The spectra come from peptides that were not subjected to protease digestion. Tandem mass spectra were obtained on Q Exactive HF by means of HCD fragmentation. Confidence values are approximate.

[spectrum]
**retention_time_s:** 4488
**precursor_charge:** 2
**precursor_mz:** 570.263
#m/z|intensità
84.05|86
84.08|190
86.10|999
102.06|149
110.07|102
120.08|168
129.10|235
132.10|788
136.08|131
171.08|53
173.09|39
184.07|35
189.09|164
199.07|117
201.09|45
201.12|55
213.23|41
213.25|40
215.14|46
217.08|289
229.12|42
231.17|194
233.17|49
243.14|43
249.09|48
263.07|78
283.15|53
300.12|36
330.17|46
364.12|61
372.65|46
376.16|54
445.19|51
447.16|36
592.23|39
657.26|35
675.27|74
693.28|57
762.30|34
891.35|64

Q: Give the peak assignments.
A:
mz,ion
86.10,imm. L/I
132.10,y1
217.08,b2
231.17,y2
189.09,a2
102.06,imm. E
199.07,b2-H2O
84.05,imm. E-H2O
263.07,internal DM[+15.9949]
675.27,b6-H2O
891.35,b8-H2O
364.12,internal DM[+15.9949]T
693.28,b6
201.12,internal LD-CO
376.16,internal LDM[+15.9949]
445.19,b4
249.09,internal M[+15.9949]T
215.14,internal EL-CO
330.17,b3
243.14,internal EL
229.12,internal LD
592.23,b5
762.30,b7-H2O

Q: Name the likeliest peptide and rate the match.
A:
- SELDM[+15.9949]TSEVL [firm, 99%]

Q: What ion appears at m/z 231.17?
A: m/z 231.17, ion y2, the last 2 residues (VL), charge 1+.

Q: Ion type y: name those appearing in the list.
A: y1 and y2.

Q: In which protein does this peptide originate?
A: Cell cycle checkpoint protein RAD1 (RAD1, O60671), residues 168 to 177.

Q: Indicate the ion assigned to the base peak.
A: Assignment for m/z 86.10: imm. L/I, i.e. the immonium ion of leucine or isoleucine.